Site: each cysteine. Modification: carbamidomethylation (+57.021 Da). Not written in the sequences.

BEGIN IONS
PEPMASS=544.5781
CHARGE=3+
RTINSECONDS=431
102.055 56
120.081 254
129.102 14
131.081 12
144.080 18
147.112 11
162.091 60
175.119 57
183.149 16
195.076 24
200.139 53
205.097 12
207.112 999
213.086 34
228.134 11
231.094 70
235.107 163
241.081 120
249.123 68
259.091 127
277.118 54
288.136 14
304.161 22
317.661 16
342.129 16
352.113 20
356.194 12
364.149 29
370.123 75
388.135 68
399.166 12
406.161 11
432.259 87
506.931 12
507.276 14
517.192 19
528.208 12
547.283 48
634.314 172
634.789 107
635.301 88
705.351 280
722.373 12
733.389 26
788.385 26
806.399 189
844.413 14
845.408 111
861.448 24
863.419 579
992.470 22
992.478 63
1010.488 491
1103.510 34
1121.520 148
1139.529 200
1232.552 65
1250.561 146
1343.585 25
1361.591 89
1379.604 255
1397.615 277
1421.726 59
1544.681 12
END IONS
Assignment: SFEEEFGTASDKER
How sure: 99%
Theoretical neutral mass: 1630.7111 Da; Precursor mass error: +0.8 ppm; Matched intensity: 85%; Backbone bonds with an ion: 13 of 13
Peak annotations: 175.119 [y1 +R]; 304.161 [y2 +E]; 432.259 [y3 +K]; 547.283 [y4 +D]; 634.314 [y5 +S]; 317.661 [y5++]; 705.351 [y6 +A]; 806.399 [y7 +T]; 863.419 [y8 +G]; 1010.488 [y9 +F]; 1139.529 [y10 +E]; 634.789 [y11++ +E]; 1397.615 [y12 +E]; 1544.681 [y13 +F]; 235.107 [b2 +SF]; 364.149 [b3 +E]; 788.385 [y7-H2O]; 845.408 [y8-H2O]; 992.478 [y9-H2O]; 1121.520 [y10-H2O]; 1250.561 [y11-H2O]; 1379.604 [y12-H2O]; 207.112 [a2]; 205.097 [int(FG)]; 241.081 [int(EE-H2O)]; 249.123 [int(FE-CO)]; 259.091 [int(EE)]; 277.118 [int(FE)]; 370.123 [int(EEE-H2O)]; 388.135 [int(EEE)]; 406.161 [int(FEE)]; 102.055 [imm E]; 120.081 [imm F]

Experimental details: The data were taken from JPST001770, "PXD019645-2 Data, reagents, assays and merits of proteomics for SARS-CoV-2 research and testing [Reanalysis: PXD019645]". The proteins had been digested by trypsin. Measured on Orbitrap Fusion Lumos.